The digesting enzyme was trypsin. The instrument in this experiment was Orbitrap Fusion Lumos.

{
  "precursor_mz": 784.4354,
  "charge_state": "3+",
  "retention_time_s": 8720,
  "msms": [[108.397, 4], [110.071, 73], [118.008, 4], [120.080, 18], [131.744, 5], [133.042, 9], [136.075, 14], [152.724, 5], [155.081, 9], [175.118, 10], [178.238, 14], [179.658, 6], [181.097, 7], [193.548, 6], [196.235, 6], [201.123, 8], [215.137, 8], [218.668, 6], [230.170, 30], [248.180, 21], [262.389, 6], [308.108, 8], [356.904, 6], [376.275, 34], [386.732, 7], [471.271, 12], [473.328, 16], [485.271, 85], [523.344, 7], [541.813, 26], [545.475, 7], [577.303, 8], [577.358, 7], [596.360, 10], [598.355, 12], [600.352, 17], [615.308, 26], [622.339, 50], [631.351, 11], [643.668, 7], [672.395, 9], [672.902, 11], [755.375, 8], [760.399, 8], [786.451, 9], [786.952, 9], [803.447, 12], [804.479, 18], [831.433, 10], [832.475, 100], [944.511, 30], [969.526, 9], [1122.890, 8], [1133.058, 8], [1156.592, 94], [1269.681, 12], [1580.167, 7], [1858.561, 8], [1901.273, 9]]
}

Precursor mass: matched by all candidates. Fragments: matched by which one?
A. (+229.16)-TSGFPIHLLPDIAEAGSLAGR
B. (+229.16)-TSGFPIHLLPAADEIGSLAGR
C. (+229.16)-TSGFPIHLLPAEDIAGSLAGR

Pick A, (+229.16)-TSGFPIHLLPDIAEAGSLAGR.

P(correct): 0.99
Interpreted peaks: [(832.475, "b6"), (1156.592, "y12"), (485.271, "b7 2+"), (110.071, "immonium H"), (622.339, "b4"), (944.511, "y10"), (230.170, "intact tag"), (541.813, "b8 2+"), (120.080, "immonium F"), (804.479, "a6"), (598.355, "b9 2+"), (1269.681, "y13"), (631.351, "y7"), (175.118, "y1"), (831.433, "y9"), (969.526, "b7"), (201.123, "internal SL"), (760.399, "y8")]